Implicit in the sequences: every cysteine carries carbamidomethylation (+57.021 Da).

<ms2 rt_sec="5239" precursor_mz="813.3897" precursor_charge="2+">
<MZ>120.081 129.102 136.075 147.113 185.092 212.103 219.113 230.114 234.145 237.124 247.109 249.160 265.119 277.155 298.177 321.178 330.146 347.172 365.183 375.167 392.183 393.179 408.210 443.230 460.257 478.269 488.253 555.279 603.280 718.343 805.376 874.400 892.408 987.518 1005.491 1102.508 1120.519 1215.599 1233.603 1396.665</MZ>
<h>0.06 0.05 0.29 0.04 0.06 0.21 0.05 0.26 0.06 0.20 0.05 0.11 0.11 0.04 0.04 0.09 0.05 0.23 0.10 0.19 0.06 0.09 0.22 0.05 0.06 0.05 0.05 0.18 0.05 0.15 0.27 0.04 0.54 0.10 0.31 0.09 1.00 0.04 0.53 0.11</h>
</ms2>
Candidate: GATYIDLSSYFSSSK
ID confidence: 99%
Close rivals: none in contention
PTMs: none
Chemical formula: C73H108N16O26
Precursor mass error: +1.7 ppm
Share of listed intensity explained: 89%
Source protein: Microtubule-binding protein (TGME49_249990, A0A125YQ73)
Species: Toxoplasma gondii
Order not fixed by the main ion series: G1-T3
Ions assigned:
- immonium F, 120.081
- y1-H2O, 129.102
- immonium Y, 136.075
- y1, 147.113
- b3-H2O, 212.103
- b3, 230.114
- y2, 234.145
- int(TY-CO), 237.124
- int(TY-H2O), 247.109
- int(YI-CO), 249.160
- int(TY), 265.119
- int(YI), 277.155
- y3, 321.178
- a4, 365.183
- b4-H2O, 375.167
- int(YID), 392.183
- b4, 393.179
- y4, 408.210
- b5-H2O, 488.253
- y5, 555.279
- b6-H2O, 603.280
- y6, 718.343
- y7, 805.376
- y8-H2O, 874.400
- y8, 892.408
- y9, 1005.491
- y10-H2O, 1102.508
- y10, 1120.519
- y11-H2O, 1215.599
- y11, 1233.603
- y12, 1396.665

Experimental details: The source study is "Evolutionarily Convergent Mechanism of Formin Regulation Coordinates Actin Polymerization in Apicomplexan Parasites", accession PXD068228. Species: Toxoplasma gondii ME49. Sample details: strain: ME49; extract: in-gel tryptic digest. Digest: trypsin. The instrument in this experiment was Orbitrap Eclipse.